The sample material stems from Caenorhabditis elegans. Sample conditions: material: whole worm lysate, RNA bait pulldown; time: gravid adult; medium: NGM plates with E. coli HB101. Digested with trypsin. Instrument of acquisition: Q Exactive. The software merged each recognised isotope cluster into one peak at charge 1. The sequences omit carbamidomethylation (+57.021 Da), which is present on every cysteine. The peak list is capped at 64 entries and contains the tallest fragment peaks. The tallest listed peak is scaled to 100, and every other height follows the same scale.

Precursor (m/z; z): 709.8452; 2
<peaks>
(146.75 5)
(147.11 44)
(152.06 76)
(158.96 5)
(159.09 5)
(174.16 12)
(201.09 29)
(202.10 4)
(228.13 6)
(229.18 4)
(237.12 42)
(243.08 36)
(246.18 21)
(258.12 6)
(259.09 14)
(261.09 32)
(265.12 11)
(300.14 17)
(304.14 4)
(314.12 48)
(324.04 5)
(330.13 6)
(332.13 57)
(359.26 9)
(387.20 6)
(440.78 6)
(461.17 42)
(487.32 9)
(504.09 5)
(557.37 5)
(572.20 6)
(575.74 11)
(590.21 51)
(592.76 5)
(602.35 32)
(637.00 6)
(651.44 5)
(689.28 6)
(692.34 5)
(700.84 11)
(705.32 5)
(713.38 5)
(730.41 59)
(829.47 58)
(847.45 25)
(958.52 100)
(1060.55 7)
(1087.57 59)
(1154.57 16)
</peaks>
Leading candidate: [+27.9949]-MTAEEVQDQIVK
Confidence: 90%
Chemical formula: C59H99N15O23S | Monoisotopic mass: 1417.6759 Da | Share of listed intensity explained: 71% | Bonds covered: 10 of 11 | Source protein: Small ribosomal subunit protein uS15 (rps-13, P51404) | Residues: 28-39 | Stretches of unproven order: M1-T2
Peak annotations:
  147.11 y1
  246.18 y2
  359.26 y3
  487.32 y4
  602.35 y5
  730.41 y6
  829.47 y7
  958.52 y8
  1087.57 y9
  261.09 b2
  332.13 b3
  461.17 b4
  590.21 b5
  689.28 b6
  713.38 y6-17
  243.08 b2-18
  314.12 b3-18
  572.20 b5-18
  700.84 precursor-18^2
  201.09 internal AE
  228.13 internal VQ
  259.09 internal EE
  330.13 internal AEE